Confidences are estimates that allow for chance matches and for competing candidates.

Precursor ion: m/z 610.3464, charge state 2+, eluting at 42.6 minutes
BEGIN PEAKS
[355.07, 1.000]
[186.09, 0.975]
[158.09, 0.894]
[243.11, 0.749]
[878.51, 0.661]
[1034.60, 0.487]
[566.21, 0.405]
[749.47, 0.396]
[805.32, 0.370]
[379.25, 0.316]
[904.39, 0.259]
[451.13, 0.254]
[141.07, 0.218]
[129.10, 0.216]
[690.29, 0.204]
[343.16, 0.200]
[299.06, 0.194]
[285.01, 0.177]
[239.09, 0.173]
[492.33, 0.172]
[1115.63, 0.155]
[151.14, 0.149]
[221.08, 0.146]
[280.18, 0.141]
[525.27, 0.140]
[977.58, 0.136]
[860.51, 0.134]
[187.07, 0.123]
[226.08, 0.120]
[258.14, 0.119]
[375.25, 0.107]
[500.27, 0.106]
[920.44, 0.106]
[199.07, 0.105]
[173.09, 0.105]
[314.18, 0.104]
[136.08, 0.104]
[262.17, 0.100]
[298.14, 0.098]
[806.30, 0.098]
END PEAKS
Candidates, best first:
1) NAGVEGSLIVEK[Label:2H(4)] (0.99)
Elemental formula: C52H86[2H]4N14O19
Backbone bonds with an ion: 8 of 11
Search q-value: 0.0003
Protein match: 60 kDa heat shock protein, mitochondrial (HSPD1, P10809)
Protein positions: 482-493
Organism: Homo sapiens
Neutral mass: 1218.678 Da
Order not shown by the fragments: N1-A2, G6-L8
Peak identities:
ion	m/z
y1	151.14
a2	158.09
b2	186.09
internal EG	187.07
b3-NH3	226.08
b3	243.11
internal GSL	258.14
y2-H2O	262.17
y2	280.18
internal GVEG	343.16
y3	379.25
y4	492.33
y7	749.47
y8-H2O	860.51
y8	878.51
y9	977.58
y10	1034.60

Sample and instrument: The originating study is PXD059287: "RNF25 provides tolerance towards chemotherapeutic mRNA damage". The sample was sourced from Homo sapiens. Experimental condition: strain: HAP1; material: cells; dose: 5 µM; time: 4 hours; extract: diGly (ubiquitin remnant) peptide enrichment. Protein cleavage by trypsin. Peptides were fragmented with HCD and the spectra were recorded on Q Exactive Plus.